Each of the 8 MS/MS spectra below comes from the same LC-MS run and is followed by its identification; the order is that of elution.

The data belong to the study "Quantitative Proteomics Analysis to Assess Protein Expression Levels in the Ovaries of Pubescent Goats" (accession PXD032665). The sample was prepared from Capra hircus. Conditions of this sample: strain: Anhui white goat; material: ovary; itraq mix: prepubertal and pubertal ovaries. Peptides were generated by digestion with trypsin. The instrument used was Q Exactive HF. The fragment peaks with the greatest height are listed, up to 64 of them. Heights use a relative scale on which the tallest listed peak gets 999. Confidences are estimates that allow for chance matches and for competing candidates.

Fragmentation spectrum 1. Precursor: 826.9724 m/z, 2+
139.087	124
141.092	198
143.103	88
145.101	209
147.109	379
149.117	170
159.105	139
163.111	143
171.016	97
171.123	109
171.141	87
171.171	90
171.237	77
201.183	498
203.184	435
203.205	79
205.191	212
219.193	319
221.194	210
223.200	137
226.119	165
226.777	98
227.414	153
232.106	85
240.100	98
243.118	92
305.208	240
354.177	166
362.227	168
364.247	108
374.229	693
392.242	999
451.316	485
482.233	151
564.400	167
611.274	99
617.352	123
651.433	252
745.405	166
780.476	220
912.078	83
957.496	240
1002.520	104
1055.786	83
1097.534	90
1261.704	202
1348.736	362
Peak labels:
mz,ion
451.316,y1+
564.400,y2+
651.433,y3+
780.476,y4+
1261.704,y8+
392.242,b1+
617.352,b3+
745.405,b4+
1002.520,b6+
364.247,a1+
354.177,internal PQQ
482.233,internal PQQQ
611.274,internal PQQQE
Best match: [+304.2054]-SPQQQESLK[+304.2054] - 99%

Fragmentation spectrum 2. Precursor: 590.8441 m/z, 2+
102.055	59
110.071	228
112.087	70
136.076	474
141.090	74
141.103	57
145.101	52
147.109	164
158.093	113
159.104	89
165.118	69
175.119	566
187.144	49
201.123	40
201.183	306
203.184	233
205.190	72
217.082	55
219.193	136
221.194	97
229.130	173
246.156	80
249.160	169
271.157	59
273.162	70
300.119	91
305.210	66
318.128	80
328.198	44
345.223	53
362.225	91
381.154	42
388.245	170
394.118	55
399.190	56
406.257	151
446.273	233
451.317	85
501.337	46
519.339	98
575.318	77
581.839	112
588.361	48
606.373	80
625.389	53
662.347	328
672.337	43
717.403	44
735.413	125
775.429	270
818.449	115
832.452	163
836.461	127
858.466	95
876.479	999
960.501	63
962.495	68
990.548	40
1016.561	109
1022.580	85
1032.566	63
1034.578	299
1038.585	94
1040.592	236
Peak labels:
mz,ion
175.119,y1+
246.156,y2+
345.223,y3+
446.273,y4+
575.318,y5+
662.347,y6+
775.429,y7+
406.257,b1+
519.339,b2+
606.373,b3+
735.413,b4+
836.461,b5+
158.093,y1-NH3+
229.130,y2-NH3+
328.198,y3-NH3+
501.337,b2-H2O+
588.361,b3-H2O+
717.403,b4-H2O+
818.449,b5-H2O+
581.839,p-H2O++
300.119,internal SET-H2O
318.128,internal SET
102.055,E immonium
112.087,R-NH3 immonium
305.210,whole tag
Best match: [+304.2054]-TISETVAR - 99%

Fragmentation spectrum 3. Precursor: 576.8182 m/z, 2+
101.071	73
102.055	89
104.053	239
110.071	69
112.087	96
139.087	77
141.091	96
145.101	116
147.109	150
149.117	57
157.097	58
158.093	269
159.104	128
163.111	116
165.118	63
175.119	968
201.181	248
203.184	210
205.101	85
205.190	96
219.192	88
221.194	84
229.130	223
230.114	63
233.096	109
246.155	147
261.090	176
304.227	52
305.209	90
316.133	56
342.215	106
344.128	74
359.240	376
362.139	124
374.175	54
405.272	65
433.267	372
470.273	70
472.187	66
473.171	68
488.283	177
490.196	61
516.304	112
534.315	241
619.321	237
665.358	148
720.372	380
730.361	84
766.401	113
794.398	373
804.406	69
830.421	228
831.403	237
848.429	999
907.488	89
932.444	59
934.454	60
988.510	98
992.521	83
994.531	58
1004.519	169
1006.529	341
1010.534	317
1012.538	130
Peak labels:
mz,ion
175.119,y1+
246.155,y2+
359.240,y3+
488.283,y4+
619.321,y5+
720.372,y6+
433.267,b1+
534.315,b2+
665.358,b3+
794.398,b4+
907.488,b5+
158.093,y1-NH3+
229.130,y2-NH3+
342.215,y3-NH3+
470.273,y4-H2O+
516.304,b2-H2O+
405.272,a1+
766.401,a4+
205.101,internal TM-CO
233.096,internal TM
261.090,internal ME
344.128,internal TME-H2O
362.139,internal TME
374.175,internal MEL
101.071,Q immonium
102.055,E immonium
104.053,M immonium
112.087,R-NH3 immonium
Best match: [+304.2054]-QTMELAR - 99%

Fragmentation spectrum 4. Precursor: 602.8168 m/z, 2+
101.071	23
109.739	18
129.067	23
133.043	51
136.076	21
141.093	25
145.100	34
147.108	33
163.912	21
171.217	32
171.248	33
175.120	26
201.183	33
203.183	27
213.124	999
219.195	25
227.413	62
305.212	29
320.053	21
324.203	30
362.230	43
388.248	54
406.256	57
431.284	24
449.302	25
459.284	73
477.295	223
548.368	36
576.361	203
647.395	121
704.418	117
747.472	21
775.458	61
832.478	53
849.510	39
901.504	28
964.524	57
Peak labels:
mz,ion
213.124,y2+
406.256,b1+
477.295,b2+
576.361,b3+
647.395,b4+
704.418,b5+
775.458,b6+
832.478,b7+
459.284,b2-H2O+
449.302,a2+
548.368,a3+
133.043,C(cam) immonium
305.212,whole tag
Best match: [+304.2054]-TAVAGAGC[+57.0215]PP - 99%

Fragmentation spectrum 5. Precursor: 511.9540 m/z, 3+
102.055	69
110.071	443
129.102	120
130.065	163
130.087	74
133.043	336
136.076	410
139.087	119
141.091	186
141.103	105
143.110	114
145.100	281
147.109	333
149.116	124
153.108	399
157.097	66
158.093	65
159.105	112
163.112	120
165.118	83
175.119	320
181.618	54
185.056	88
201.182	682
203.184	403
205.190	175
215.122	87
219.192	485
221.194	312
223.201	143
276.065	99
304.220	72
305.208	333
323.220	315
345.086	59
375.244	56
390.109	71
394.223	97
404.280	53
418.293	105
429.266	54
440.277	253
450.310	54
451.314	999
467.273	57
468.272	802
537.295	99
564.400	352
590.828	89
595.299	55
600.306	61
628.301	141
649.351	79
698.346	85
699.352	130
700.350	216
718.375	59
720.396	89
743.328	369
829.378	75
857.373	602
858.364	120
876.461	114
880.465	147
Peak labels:
mz,ion
451.314,y1+
564.400,y2+
468.272,b1+
628.301,b2+
743.328,b3+
857.373,b4+
440.277,a1+
600.306,a2+
829.378,a4+
133.043,C(cam) immonium
136.076,Y immonium
305.208,whole tag
Best match: [+304.2054]-YC[+57.0215]DNLLK[+304.2054] - 99%

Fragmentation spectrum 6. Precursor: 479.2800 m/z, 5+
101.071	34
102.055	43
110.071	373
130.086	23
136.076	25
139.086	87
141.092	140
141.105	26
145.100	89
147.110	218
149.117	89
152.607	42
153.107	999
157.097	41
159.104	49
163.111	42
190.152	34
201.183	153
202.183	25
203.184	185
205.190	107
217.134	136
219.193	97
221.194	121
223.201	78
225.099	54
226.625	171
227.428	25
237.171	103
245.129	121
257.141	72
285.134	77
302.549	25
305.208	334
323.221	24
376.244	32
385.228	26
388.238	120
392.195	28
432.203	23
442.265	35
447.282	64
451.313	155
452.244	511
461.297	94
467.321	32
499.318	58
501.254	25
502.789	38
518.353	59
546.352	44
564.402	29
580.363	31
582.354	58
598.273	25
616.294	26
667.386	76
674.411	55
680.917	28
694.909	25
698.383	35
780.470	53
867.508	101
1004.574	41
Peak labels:
mz,ion
451.313,y1+
580.363,y2+
667.386,y3+
780.470,y4+
867.508,y5+
1004.574,y6+
502.789,y6++
698.383,y9++
452.244,b1+
499.318,b3++
694.909,b6++
392.195,internal PFF
432.203,internal FFH
102.055,E immonium
110.071,H immonium
Best match: [+304.2054]-M[+15.9949]IK[+304.2054]PFFHSLSEK[+304.2054] - 99%

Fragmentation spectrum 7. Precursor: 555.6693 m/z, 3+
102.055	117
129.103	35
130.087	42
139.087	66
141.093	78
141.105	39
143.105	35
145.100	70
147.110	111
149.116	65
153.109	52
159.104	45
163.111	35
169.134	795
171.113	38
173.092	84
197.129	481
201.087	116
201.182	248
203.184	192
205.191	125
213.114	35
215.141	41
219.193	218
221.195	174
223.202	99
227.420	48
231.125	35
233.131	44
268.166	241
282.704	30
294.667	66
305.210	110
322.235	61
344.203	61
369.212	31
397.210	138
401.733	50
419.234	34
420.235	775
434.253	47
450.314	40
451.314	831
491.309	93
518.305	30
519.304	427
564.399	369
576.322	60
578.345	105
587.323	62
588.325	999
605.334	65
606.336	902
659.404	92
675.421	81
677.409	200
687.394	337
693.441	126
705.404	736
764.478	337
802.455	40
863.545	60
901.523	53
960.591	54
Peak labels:
mz,ion
451.314,y1+
564.399,y2+
282.704,y2++
693.441,y3+
764.478,y4+
863.545,y5+
960.591,y6+
420.235,b1+
519.304,b2+
606.336,b3+
705.404,b4+
802.455,b5+
901.523,b6+
588.325,b3-H2O+
687.394,b4-H2O+
491.309,a2+
578.345,a3+
677.409,a4+
169.134,internal VP-CO
171.113,internal VA
173.092,internal AE-CO
197.129,internal VP
201.087,internal AE
268.166,internal PVA
102.055,E immonium
305.210,whole tag
Best match: [+304.2054]-DVSVPVAEIK[+304.2054] - 99%

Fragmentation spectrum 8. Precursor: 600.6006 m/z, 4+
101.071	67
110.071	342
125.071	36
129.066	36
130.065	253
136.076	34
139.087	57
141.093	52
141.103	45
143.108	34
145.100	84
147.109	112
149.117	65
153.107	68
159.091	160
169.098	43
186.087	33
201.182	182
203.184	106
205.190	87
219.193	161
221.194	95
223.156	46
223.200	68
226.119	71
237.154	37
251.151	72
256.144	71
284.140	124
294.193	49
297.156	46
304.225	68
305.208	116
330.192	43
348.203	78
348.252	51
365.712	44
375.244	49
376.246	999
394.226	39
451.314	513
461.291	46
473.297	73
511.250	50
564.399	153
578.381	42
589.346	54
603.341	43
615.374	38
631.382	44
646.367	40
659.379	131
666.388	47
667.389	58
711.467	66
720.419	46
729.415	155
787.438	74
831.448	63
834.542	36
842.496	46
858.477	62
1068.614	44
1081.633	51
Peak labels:
mz,ion
451.314,y1+
564.399,y2+
711.467,y3+
1081.633,y7+
666.388,y9++
376.246,b1+
473.297,b2+
659.379,b3+
787.438,b5+
858.477,b6+
1068.614,b8+
603.341,b9++
589.346,y8-NH3++
348.252,a1+
631.382,a3+
129.066,internal AG
141.103,internal AP-CO
169.098,internal AP
186.087,internal GQ
223.156,internal LH-CO
226.119,internal GAP
251.151,internal LH
256.144,internal PW-CO
284.140,internal PW
297.156,internal AGAP
348.203,internal PLH
646.367,internal PLHLGQ
101.071,Q immonium
110.071,H immonium
159.091,W immonium
Best match: [+304.2054]-APWAGAPLHLGQGQFLK[+304.2054] - 99%